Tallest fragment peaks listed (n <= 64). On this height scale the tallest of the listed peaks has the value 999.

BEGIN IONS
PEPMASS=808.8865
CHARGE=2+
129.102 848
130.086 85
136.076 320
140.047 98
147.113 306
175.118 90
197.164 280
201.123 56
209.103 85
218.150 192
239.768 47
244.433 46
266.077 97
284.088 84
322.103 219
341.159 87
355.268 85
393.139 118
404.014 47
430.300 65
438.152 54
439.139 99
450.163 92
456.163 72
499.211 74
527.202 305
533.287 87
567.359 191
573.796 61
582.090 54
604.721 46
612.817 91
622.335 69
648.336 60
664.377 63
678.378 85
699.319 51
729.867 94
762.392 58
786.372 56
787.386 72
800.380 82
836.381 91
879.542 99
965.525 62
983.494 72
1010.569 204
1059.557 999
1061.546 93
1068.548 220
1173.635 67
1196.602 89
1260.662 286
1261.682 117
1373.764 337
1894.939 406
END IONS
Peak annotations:
| m/z | ion |
|---|---|
| 147.113 | y1+ +K |
| 218.150 | y2+ +A |
| 533.287 | y5+ +LSD |
| 1068.548 | y10+ |
| 612.817 | y12++ +GV |
| 648.336 | y13++ +A |
| 729.867 | y14++ +Y |
| 322.103 | b2+ +(carb)-DY |
| 393.139 | b3+ +A |
| 450.163 | b4+ +G |
| 129.102 | y1-H2O+ |
| 130.086 | y1-NH3+ |
| 201.123 | y2-NH3+ |
| 800.380 | precursor-NH3++ |
| 136.076 | immonium Y |
Top candidate: (carb)-DYAGVNHNGILSDAK
Posterior probability: 85%
Other contenders: something else (15%)
Formula: C68H105N21O25 | Explained intensity: 35% | Protein: Group XV phospholipase A2 (NEMVEDRAFT_v1g192479, A7SQQ2) | Protein positions: 385-399

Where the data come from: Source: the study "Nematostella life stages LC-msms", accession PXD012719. The material is from Nematostella vectensis. Eggs dejellied with cysteine; lysis in 8 M urea/ammonium bicarbonate, DTT/iodoacetamide, trypsin digestion, C18 StageTip desalting; nanoUHPLC 180-min gradient on 50 cm PepMap C18, Q Exactive Plus, data-dependent top-15 HCD. Protease used: trypsin. Where isotope peaks gave a fragment's charge, it was converted to its singly charged m/z.